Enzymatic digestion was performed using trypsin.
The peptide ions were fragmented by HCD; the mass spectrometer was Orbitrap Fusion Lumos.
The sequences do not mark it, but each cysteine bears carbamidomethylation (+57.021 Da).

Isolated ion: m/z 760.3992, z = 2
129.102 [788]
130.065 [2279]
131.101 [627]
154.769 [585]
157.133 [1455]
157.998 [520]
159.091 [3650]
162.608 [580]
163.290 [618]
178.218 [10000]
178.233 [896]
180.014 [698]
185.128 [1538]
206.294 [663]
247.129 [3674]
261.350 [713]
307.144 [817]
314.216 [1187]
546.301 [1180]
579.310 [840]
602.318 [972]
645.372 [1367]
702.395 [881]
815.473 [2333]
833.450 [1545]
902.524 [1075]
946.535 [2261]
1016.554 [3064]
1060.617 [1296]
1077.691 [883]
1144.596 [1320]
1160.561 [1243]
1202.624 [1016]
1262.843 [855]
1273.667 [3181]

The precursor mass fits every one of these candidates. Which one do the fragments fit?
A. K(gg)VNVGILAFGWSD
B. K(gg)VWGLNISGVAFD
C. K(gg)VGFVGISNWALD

Option C, K(gg)VGFVGISNWALD. b and y ions with a match: 0 for A, 0 for B and 9 for C.

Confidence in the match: 0.99
Identified fragments:
m/z 247.129: y2
m/z 546.301: b4
m/z 645.372: b5
m/z 702.395: b6
m/z 815.473: b7
m/z 902.524: b8
m/z 1016.554: b9
m/z 1202.624: b10
m/z 1273.667: b11
m/z 1160.561: y11-H2O
m/z 314.216: a2
m/z 157.133: internal-AL-CO
m/z 185.128: internal-AL
m/z 159.091: imm(W)